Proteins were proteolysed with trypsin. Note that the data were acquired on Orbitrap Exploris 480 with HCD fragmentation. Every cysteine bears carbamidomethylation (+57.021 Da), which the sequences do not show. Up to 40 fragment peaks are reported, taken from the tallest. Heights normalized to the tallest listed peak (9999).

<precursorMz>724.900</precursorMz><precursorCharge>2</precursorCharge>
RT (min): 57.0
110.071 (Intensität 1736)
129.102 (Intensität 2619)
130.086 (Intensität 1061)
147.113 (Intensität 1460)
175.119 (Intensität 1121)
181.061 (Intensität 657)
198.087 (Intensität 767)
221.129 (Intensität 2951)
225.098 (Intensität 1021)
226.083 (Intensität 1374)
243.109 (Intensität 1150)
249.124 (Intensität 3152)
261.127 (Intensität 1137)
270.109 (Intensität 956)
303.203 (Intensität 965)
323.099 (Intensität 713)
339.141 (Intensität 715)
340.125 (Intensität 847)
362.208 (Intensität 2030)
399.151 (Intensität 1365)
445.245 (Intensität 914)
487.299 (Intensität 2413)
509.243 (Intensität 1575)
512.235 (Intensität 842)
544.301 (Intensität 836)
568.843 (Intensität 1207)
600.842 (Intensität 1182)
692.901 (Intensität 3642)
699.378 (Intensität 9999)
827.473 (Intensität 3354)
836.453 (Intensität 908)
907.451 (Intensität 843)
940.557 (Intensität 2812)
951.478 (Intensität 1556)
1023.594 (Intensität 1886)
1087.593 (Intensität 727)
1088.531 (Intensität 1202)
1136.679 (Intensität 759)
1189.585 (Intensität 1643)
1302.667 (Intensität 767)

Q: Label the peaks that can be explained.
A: 175.119 y1 | 487.299 y4 | 699.378 y6 | 827.473 y7 | 940.557 y8 | 1087.593 y9 | 544.301 y9++ | 600.842 y10++ | 249.124 b2 | 362.208 b3 | 509.243 b4 | 1023.594 y9-CH4SO | 1136.679 y10-CH4SO | 568.843 y10-CH4SO++ | 445.245 b4-CH4SO | 221.129 a2 | 692.901 p-CH4SO++ | 261.127 LM(+15.99) internal

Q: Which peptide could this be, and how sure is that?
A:
#1 TFLM(+15.99)LKPDAIQR	99%

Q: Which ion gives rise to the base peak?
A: For m/z 699.378, the assignment is y6: the last 6 residues (PDAIQR), charge 1+.

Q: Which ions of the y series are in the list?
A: y1, y4, y6, y7, y8, y9 and y10.